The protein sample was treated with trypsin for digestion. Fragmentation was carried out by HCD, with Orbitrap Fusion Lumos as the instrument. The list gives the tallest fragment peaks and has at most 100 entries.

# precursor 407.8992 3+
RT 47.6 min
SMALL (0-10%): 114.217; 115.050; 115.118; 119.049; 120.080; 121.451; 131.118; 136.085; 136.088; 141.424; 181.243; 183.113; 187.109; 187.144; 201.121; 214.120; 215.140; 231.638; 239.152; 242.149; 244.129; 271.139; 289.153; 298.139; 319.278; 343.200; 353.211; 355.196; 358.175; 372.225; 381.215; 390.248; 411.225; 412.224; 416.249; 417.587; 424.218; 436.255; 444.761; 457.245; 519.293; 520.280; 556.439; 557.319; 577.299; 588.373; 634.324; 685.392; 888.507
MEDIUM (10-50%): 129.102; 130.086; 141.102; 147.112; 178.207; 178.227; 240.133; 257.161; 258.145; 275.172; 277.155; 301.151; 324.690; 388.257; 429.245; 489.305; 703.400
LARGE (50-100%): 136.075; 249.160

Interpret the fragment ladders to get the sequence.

At charge 3+, a precursor m/z of 407.8992 gives a neutral mass of 1220.676 Da.

The y ladder begins at 19.018 (water plus a proton) and is read from the C-terminus:
y1 147.112: +128.094 = K
y2 275.172: +128.060 = Q
y3 388.257: +113.085 = L/I
y4 489.305: +101.048 = T
y5 588.373: +99.068 = V
y6 703.400: +115.027 = D
Gap between the last y ion and the whole peptide (MH+): 518.28 = residues not identified by this step

b series from the N-terminal end, starting value H+ (1.007):
b2 277.155: +276.148 = a gap that may be L/I + Y (this step gives no order)
b? 519.293: +242.138 = a gap that may be E + L/I, or K + N (this step gives no order)
b? 634.324: +115.031 = D

Putting the steps together: [276.148][242.138]DVTLQK. This is not a full sequence. Leu and Ile weigh the same, so both are written L.

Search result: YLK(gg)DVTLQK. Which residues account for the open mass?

The gap of 276.148 is YL, calculated 276.147.
The gap of 242.138 is K(gg), calculated 242.138.
Its calculated mass is 1220.676 Da, and the precursor gives 1220.676.

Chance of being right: 0.99
Interpreted peaks: y1-H2O 129.102, y1-NH3 130.086, imm Y 136.075, y1 147.112, int TL-CO 187.144, int TL 215.140, int LQ 242.149, a2 249.160, y2-H2O 257.161, y2-NH3 258.145, y2 275.172, b2 277.155, y6-H2O++ 343.200, int K(gg)D 358.175, y3 388.257, int K(gg)DV 457.245, y4 489.305, b3 519.293, y5 588.373, b4 634.324, y6-H2O 685.392, y6 703.400